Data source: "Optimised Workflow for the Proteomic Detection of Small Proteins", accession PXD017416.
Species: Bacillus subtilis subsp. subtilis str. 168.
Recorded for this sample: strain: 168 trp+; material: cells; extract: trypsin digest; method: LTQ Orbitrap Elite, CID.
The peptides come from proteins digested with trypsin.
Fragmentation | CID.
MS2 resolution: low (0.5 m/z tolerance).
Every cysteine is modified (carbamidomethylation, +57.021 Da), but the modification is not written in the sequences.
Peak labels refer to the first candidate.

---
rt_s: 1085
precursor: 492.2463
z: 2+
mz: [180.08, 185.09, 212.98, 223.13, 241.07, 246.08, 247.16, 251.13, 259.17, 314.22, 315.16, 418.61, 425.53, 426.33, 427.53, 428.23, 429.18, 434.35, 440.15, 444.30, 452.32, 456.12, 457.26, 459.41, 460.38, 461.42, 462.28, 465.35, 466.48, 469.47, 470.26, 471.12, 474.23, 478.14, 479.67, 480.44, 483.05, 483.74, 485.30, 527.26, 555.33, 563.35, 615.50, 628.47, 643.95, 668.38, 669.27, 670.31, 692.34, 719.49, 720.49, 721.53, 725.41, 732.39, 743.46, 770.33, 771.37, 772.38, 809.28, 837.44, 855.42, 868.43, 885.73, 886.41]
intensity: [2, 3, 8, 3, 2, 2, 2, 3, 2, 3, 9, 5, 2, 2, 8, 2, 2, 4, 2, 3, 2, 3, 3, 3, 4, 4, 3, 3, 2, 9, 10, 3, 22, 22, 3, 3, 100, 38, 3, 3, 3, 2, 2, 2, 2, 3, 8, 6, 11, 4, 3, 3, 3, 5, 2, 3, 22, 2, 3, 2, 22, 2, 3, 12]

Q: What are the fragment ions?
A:
y4	434.35
y5	563.35
y6	692.34
y7	855.42
p-H2O++	483.05

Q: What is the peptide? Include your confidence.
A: KYEEVMGK (prob. 0.95)

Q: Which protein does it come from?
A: tRNA (guanine-N(7)-)-methyltransferase (trmB, O34522), residues 138 to 145.

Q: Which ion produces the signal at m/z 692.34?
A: Peak at m/z 692.34, assigned y6: the last 6 residues (EEVMGK), charge 1+.